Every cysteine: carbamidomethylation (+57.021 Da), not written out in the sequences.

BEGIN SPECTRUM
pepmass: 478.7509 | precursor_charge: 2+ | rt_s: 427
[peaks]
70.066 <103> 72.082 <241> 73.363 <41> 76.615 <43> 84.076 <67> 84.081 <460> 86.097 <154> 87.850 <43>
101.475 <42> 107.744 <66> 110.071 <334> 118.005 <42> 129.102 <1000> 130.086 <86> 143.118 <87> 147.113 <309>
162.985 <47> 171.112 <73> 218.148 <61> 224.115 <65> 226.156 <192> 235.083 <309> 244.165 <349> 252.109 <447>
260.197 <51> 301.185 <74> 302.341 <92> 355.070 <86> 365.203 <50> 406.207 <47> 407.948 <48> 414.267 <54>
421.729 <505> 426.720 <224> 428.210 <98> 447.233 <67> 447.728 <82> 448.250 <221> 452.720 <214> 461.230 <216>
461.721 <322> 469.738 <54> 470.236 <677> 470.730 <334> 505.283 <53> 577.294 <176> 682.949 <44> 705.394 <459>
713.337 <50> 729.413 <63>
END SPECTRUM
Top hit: NHKEFGPK
Reliability: 99%
PTMs: none
Precursor error: -0.3 ppm
Share of listed intensity explained: 65%
Bond coverage: 7 of 7
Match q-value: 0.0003
Residues whose order the peaks leave open: none
Identified fragments: 147.113: y1, 244.165: y2, 301.185: y3, 448.250: y4, 577.294: y5, 705.394: y6, 421.729: y7++, 252.109: b2, 713.337: b6, 129.102: y1-H2O, 130.086: y1-NH3, 226.156: y2-H2O, 235.083: b2-NH3, 224.115: a2, 469.738: precursor-H2O++, 470.236: precursor-NH3++, 70.066: immonium P, 84.081: immonium K-NH3, 110.071: immonium H

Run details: Enzymatic digestion was performed using trypsin.